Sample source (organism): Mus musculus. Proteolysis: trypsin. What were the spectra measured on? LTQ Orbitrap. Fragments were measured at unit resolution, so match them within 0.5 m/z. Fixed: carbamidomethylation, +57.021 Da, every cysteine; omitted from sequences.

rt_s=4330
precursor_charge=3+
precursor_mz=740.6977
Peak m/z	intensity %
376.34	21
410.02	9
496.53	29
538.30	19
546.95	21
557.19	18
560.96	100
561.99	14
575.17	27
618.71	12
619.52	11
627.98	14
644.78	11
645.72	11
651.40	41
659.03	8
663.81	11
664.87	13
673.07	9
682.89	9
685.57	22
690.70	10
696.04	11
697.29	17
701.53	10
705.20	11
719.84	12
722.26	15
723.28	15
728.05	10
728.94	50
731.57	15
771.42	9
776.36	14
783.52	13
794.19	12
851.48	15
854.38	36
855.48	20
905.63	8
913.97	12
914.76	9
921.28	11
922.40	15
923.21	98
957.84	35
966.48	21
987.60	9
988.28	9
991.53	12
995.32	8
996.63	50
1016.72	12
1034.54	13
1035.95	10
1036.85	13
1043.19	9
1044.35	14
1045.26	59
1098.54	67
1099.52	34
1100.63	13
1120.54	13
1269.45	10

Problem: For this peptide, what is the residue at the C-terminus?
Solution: Lysine, symbol K.

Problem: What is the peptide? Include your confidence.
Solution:
#1 MPFPVNHGASSEDSLLQDAAK(+6) (99%)

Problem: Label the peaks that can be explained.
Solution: 538.30 (y5+), 651.40 (y6+), 851.48 (y8+), 966.48 (y9+), 923.21 (y18++), 996.63 (y19++), 1045.26 (y20++), 627.98 (b12++), 685.57 (b13++), 728.94 (b14++), 1034.54 (b20++), 719.84 (b14-H2O++), 776.36 (b15-H2O++)

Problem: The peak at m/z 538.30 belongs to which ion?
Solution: The peak at m/z 538.30 is the ion y5+, which here means the last 5 residues (QDAAK), charge 1+.

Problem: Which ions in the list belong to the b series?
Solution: b12, b13, b14 and b20.

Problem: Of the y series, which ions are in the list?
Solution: y5, y6, y8, y9, y18, y19 and y20.